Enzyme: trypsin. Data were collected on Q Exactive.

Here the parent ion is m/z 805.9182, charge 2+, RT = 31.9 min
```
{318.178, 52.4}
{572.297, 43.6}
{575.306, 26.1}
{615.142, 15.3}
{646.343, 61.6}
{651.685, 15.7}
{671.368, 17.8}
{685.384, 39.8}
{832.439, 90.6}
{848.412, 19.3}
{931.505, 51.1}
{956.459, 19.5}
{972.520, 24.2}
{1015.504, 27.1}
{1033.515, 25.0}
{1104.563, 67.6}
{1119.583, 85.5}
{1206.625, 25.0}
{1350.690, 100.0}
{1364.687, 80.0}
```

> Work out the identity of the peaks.
1350.690 -> b14; 832.439 -> y8; 1119.583 -> y11; 1364.687 -> y14; 646.343 -> y6; 318.178 -> b3; 931.505 -> y9; 575.306 -> y5; 1206.625 -> y12; 848.412 -> b9-18

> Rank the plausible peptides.
1) VFASSSTVSVADKAIE 0.99

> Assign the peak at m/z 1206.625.
The peak at m/z 1206.625 is assigned to y12, which represents the last 12 residues (SSTVSVADKAIE), charge 1+.

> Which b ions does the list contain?
b3 and b14.